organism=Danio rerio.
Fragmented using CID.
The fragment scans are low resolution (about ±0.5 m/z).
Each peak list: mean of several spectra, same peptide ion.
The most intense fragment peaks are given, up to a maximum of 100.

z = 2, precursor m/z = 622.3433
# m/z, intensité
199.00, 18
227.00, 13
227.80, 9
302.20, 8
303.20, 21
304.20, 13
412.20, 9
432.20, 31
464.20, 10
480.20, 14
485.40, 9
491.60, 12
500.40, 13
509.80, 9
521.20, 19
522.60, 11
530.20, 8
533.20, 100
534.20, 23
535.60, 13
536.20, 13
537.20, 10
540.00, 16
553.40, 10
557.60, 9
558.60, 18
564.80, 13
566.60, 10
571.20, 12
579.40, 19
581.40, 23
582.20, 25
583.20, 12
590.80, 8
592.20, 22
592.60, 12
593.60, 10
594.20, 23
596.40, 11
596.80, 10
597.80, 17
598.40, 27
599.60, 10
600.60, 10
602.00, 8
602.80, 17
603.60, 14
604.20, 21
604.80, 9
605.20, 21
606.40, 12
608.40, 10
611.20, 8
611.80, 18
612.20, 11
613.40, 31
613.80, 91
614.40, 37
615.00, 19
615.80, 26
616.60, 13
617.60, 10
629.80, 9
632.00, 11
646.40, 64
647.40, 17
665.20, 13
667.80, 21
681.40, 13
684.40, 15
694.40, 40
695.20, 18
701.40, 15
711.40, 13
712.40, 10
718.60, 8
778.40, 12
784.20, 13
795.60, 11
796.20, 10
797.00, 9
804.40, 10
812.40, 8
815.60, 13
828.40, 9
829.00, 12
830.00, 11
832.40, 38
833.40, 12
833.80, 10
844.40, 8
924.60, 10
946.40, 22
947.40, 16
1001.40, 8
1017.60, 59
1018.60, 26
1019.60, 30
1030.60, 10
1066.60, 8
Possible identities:
1. LIANWLTEQR (confidence 0.99)
Mods: none; Calculated mass: 1242.6721 Da; Matched intensity: 37%; Cleavages seen: 7 of 9; Order not fixed by the main ion series: Q9-R10
Fragment annotation:
ion	m/z
y4	533.20
prec-18^2	613.80
y5	646.40
y8	1017.60
b6-17	694.40
y6	832.40
y3	432.20
b5	598.40
y8 isotope	1018.60
y4 isotope	534.20
y7	946.40
y2	303.20
y5 isotope	647.40
y7 isotope	947.40
b6	711.40
b2	227.00
y6 isotope	833.40
b5 isotope	599.60
b4	412.20
b7	812.40